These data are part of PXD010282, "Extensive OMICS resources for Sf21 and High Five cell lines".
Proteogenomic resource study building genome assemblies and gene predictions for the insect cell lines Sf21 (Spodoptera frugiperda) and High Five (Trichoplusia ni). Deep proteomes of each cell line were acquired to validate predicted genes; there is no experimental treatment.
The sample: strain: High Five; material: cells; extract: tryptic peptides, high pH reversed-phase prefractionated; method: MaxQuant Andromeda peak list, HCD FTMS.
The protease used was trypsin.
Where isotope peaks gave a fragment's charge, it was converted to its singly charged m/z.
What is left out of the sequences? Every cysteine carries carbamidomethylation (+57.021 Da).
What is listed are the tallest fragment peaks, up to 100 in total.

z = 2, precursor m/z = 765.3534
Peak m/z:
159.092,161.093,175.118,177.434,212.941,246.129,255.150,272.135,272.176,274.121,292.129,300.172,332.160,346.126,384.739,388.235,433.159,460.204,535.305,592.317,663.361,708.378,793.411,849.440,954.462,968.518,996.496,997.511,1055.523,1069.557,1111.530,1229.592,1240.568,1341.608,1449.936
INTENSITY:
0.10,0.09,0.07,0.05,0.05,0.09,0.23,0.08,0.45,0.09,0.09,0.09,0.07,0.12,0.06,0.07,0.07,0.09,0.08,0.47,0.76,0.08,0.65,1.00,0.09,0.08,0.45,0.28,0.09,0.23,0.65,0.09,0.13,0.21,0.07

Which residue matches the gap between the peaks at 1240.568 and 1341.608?
Here the gap is 101.040, a match for threonine (T) with its residue mass of 101.048.

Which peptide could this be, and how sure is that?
{"TSTEDFWAGFVNR": "firm, 99%"}

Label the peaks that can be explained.
159.092: imm(W), 161.093: a2, 175.118: y1, 272.135: y2-17, 346.126: internal TED, 388.235: y3, 535.305: y4, 592.317: y5, 663.361: y6, 849.440: y7, 996.496: y8, 1111.530: y9, 1240.568: y10, 1341.608: y11

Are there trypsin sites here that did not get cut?
No, none.